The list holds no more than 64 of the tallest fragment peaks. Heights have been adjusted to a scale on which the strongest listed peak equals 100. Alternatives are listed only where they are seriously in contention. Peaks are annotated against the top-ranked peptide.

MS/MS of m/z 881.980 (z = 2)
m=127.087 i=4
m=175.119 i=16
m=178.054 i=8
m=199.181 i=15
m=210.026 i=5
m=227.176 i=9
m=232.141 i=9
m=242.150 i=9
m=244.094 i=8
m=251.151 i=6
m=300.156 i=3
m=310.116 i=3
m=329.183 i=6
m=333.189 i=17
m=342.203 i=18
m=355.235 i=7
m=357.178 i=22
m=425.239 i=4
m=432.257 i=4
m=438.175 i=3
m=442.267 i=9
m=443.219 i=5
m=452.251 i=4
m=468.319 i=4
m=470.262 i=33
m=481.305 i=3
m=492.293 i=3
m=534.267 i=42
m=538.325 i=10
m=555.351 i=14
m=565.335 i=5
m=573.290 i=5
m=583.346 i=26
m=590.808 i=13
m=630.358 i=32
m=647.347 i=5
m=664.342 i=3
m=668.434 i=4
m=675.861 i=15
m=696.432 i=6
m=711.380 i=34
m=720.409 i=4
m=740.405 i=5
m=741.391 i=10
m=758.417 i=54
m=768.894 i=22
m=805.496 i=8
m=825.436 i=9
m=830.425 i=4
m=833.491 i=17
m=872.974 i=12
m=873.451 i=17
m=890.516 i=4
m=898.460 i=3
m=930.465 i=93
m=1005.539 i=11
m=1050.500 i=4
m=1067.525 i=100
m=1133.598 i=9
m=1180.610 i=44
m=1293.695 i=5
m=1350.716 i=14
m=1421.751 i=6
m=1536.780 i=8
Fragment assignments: 1067.525 is y10 | 930.465 is y9 | 758.417 is y7 | 1180.610 is y11 | 534.267 is y10++ | 711.380 is y14++ | 470.262 is b5 | 630.358 is y6 | 583.346 is b6 | 768.894 is y15++ | 357.178 is int. LDAG | 342.203 is b3 | 833.491 is b8 | 333.189 is y3 | 873.451 is y8 | 175.119 is y1 | 675.861 is y13++ | 199.181 is a2 | 555.351 is a6 | 1350.716 is y13 | 590.808 is y11++ | 872.974 is parent-H2O++ | 1005.539 is b10 | 741.391 is y7-NH3 | 1133.598 is b11 | 242.150 is int. AGL | 825.436 is y16++ | 232.141 is y2 | 442.267 is a5 | 227.176 is b2 | 244.094 is int. DQ | 1536.780 is y15 | 805.496 is a8 | 355.235 is int. AGLL | 251.151 is int. LH | 696.432 is b7 | 1421.751 is y14 | 1293.695 is y12 | 565.335 is b6-H2O | 740.405 is y7-H2O | 647.347 is y12++ | 452.251 is b5-H2O | 1050.500 is y10-NH3 | 432.257 is y4 | 890.516 is b9 | 668.434 is a7 | 300.156 is int. LDA | 310.116 is int. HGD | 438.175 is int. HGDQ
Best candidate: LLDAGLLHGDQPTVTGR
P(correct): 99%
Modified residues: none
Molecular formula: C76H127N23O25
Theoretical neutral mass: 1761.9373 Da
Explained intensity: 92%
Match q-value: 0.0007
Source protein: Dihydroxy-acid dehydratase (ilvD, A0A0S4KWP5)
Taxon: Candidatus Nitrospira
Precursor neutral mass: 1761.945 Da
Stretches of unproven order: P12-T13

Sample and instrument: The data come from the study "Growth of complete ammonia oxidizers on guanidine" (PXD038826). The biological material was derived from Candidatus Nitrospira inopinata. Protease: trypsin. Acquisition: HCD on Q Exactive HF.